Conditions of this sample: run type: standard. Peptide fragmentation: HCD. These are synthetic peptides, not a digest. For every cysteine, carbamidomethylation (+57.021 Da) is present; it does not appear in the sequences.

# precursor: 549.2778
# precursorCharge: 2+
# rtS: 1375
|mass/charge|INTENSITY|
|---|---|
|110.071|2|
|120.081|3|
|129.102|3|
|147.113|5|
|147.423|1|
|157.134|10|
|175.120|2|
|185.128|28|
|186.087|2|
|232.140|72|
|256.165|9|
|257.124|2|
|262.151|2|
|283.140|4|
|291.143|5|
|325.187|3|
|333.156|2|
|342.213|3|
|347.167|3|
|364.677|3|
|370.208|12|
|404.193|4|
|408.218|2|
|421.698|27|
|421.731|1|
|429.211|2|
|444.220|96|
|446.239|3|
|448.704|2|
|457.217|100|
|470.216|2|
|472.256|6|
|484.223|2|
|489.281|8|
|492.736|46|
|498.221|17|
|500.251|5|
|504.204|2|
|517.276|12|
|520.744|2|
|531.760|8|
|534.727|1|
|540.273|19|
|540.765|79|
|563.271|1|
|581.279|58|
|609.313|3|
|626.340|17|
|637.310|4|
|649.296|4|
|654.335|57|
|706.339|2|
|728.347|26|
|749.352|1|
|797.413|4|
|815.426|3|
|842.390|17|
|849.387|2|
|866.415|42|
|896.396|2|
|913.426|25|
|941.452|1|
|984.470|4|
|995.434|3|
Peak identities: 175.120 is y1+, 232.140 is y2+, 347.167 is y3+, 444.220 is y4+, 581.279 is y5+, 291.143 is y5++, 728.347 is y6+, 364.677 is y6++, 842.390 is y7+, 421.698 is y7++, 913.426 is y8+, 457.217 is y8++, 984.470 is y9+, 492.736 is y9++, 185.128 is b2+, 256.165 is b3+, 370.208 is b4+, 517.276 is b5+, 654.335 is b6+, 866.415 is b8+, 563.271 is y5-H2O+, 896.396 is y8-NH3+, 448.704 is y8-NH3++, 484.223 is y9-NH3++, 500.251 is b5-NH3+, 637.310 is b6-NH3+, 849.387 is b8-NH3+, 157.134 is a2+, 342.213 is a4+, 489.281 is a5+, 626.340 is a6+, 540.273 is prec-H2O++, 540.765 is prec-NH3++, 186.087 is internal AN, 257.124 is internal AAN, 333.156 is internal ANF, 404.193 is internal AANF, 470.216 is internal ANFH, 110.071 is imm H, 120.081 is imm F
Leading candidate: LAANFHPDGR
Match probability: 0.99
Modifications: none; Molecular formula: C48H72N16O14